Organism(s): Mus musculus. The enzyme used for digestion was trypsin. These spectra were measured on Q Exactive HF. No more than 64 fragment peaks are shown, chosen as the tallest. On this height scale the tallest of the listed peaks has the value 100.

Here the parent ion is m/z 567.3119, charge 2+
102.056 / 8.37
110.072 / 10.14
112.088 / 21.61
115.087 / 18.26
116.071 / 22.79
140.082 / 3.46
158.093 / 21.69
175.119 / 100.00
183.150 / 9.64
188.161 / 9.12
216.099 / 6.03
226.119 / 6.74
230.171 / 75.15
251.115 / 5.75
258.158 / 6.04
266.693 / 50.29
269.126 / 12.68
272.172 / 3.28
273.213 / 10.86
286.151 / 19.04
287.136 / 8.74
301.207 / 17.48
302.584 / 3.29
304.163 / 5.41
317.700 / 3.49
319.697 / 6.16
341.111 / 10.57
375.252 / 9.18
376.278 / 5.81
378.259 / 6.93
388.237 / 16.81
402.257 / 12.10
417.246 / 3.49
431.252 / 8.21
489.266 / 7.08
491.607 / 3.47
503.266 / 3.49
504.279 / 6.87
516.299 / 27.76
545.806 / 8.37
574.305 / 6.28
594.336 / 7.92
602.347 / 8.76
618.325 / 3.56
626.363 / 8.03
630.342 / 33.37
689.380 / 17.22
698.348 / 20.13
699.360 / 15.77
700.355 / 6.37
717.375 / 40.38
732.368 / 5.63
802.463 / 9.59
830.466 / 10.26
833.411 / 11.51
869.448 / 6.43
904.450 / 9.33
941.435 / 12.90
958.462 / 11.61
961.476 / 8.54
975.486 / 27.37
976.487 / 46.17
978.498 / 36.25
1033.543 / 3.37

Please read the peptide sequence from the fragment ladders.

Converting the precursor at m/z 567.3119 (2+) to neutral mass gives 1132.609 Da.

From the C-terminus, the y series, with water plus one proton (19.018) as its origin:
y1 175.119: +156.101 = R
y2 304.163: +129.044 = E
y3 417.246: +113.083 = L/I
y4 504.279: +87.033 = S
y5 618.325: +114.046 = N
y6 732.368: +114.043 = N
y7 833.411: +101.043 = T
Subtract the last y ion from the whole peptide (MH+): 300.21 = A with the terminal +229.16

b-ion series, N-terminus onward, starting at 1.007 (a proton):
b1 301.207: +300.200 = A with the terminal +229.16
b2 402.257: +101.050 = T
b3 516.299: +114.042 = N
b4 630.342: +114.043 = N
b5 717.375: +87.033 = S
b6 830.466: +113.091 = L/I
Step from the final b ion to the whole peptide (MH+ - H2O): 285.14 = perhaps E + R, or V + W (order unknown)

The matched peptide reads (+229.16)-ATNNSLER and has a calculated mass of 1132.604 Da. The masses do not tell L from I, so that choice is not read from the ladders.

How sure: firm
What each peak is: y1 = 175.119 | y2 = 304.163 | y3 = 417.246 | y4 = 504.279 | y5 = 618.325 | y6 = 732.368 | y7 = 833.411 | b1 = 301.207 | b2 = 402.257 | b3 = 516.299 | b4 = 630.342 | b5 = 717.375 | b6 = 830.466 | y1-NH3 = 158.093 | y2-H2O = 286.151 | y2-NH3 = 287.136 | b5-H2O = 699.360 | b5-NH3 = 700.355 | a1 = 273.213 | a4 = 602.347 | a5 = 689.380 | a6 = 802.463 | imm E = 102.056 | imm R-NH3 = 112.088 | whole tag = 230.171